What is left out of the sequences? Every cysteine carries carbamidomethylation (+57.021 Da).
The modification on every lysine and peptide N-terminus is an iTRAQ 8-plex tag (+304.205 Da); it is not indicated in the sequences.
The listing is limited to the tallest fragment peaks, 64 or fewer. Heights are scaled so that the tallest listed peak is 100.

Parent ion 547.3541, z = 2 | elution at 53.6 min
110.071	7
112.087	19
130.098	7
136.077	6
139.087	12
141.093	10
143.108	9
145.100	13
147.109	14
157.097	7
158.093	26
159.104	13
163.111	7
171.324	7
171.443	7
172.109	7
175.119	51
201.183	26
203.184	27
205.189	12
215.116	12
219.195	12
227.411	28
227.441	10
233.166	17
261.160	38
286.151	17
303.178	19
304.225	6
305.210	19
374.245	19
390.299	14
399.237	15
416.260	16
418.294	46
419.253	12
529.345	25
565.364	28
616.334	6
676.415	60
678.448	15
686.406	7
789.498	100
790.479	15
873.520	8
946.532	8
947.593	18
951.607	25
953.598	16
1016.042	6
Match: IFLLAGR
Assignment confidence: 0.95
PTMs: only the fixed ones | Elemental formula: C45[13C]7H88N13[15N]O11 | Calculated monoisotopic mass: 1092.6962 Da | Precursor mass error: -2.3 ppm | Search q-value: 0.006
What each peak is: y6 (676.415), y1 (175.119), b1 (418.294), b2 (565.364), y1-NH3 (158.093), y5 (529.345), cleaved tag (305.210), internal-FLL (374.245), imm(R-NH3) (112.087), y3 (303.178), y3-NH3 (286.151), y4 (416.260), b3 (678.448), y4-NH3 (399.237), a1 (390.299), y2-NH3 (215.116)

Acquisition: This sample is of Capra hircus origin. Sample conditions: strain: Anhui white goat; material: ovary; itraq mix: prepubertal and pubertal ovaries. Digested with trypsin. Note that the instrument was Q Exactive HF.